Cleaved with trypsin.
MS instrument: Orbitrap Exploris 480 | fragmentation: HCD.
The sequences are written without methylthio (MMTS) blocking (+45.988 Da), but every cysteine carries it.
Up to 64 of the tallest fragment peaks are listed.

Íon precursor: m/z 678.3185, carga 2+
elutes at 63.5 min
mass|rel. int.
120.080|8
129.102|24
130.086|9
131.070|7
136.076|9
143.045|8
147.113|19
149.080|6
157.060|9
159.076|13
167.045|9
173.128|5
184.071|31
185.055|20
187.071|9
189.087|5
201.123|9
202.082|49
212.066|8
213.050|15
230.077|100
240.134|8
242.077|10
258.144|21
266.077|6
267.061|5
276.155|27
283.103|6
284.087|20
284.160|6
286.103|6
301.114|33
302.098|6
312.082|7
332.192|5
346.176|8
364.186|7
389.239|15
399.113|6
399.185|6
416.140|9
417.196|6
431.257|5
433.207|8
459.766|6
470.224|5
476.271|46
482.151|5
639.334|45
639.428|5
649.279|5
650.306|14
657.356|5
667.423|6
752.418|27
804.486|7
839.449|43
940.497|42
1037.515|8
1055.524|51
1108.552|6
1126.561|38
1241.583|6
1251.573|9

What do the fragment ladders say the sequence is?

Precursor record: m/z 678.3185 | charge 2+ | neutral mass 1354.622 Da.

y ladder, starting at 19.018 for water plus a proton, read from the C-terminus:
y1 147.113: +128.095 = K
y2 276.155: +129.042 = E
y3 389.239: +113.084 = L/I
y4 476.271: +87.032 = S
y5 639.334: +163.063 = Y
y6 752.418: +113.084 = L/I
y7 839.449: +87.031 = S
y8 940.497: +101.048 = T
y9 1055.524: +115.027 = D
y10 1126.561: +71.037 = A
y11 1241.583: +115.022 = D
Delta (MH+ - last y): 114.05 = N

b ladder, starting at 1.007 for a proton, read from the N-terminus:
b2 230.077: +229.070 = a gap that may be D + N (this step gives no order)
b3 301.114: +71.037 = A
b4 416.140: +115.026 = D

matched_peptide = NDADTSLYSIEK; calculated_mass = 1354.625 Da. The steps do not tell L from I, so the letters chosen there are not shown by the ladders.

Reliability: firm
Marked peaks:
147.113: y1
276.155: y2
389.239: y3
476.271: y4
639.334: y5
752.418: y6
839.449: y7
940.497: y8
1055.524: y9
1126.561: y10
1241.583: y11
230.077: b2
301.114: b3
416.140: b4
129.102: y1-H2O
130.086: y1-NH3
258.144: y2-H2O
1037.515: y9-H2O
1108.552: y10-H2O
212.066: b2-H2O
213.050: b2-NH3
283.103: b3-H2O
284.087: b3-NH3
399.113: b4-NH3
202.082: a2
159.076: int DA-CO
173.128: int SL-CO
187.071: int DA
189.087: int TS
201.123: int SL
302.098: int DAD
346.176: int SLY-H2O
364.186: int SLY
417.196: int DTSL
136.076: Y immonium